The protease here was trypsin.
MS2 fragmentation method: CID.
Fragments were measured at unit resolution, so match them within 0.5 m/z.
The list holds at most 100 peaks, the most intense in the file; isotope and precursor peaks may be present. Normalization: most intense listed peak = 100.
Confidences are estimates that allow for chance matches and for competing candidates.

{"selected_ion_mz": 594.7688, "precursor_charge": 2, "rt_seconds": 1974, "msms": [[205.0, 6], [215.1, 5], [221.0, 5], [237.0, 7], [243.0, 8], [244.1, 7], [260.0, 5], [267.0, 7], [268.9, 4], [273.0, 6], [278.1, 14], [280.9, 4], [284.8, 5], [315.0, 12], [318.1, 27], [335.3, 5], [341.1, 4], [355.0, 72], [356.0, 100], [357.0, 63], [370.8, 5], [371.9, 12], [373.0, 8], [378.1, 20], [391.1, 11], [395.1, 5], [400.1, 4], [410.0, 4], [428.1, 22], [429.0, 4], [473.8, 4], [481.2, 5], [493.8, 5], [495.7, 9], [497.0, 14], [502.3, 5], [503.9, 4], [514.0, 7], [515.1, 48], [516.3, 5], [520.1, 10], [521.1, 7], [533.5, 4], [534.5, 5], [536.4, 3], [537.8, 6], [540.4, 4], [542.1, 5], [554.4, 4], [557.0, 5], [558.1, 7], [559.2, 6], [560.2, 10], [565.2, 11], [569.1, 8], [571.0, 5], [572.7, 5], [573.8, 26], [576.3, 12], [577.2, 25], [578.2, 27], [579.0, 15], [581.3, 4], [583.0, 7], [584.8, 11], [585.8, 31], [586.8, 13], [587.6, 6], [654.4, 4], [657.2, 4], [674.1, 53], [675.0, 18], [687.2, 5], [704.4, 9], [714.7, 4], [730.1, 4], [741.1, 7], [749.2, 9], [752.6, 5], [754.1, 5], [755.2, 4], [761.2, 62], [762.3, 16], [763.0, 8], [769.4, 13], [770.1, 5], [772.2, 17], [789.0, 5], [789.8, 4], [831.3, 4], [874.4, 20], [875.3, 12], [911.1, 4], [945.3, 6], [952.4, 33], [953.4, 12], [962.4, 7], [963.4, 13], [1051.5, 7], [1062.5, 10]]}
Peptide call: DGAALSPSPDCR, high, 99%
Formula: C47H77N15O19S; Calculated monoisotopic mass: 1187.5241 Da; Mass error: -0.9 ppm; Matched intensity: 31%; Cleavages seen: 6 of 11; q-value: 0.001; Observed mass: 1187.523 Da
Interpreted peaks: 278.1 (y2), 577.2 (y5), 674.1 (y6), 761.2 (y7), 874.4 (y8), 945.3 (y9), 244.1 (b3), 315.0 (b4), 428.1 (b5), 515.1 (b6), 260.0 (y2-18), 560.2 (y5-17), 657.2 (y6-17), 400.1 (a5), 585.8 (parent-18^2), 429.0 (b5 iso1), 516.3 (b6 iso1), 675.0 (y6 iso1), 762.3 (y7 iso1), 875.3 (y8 iso1)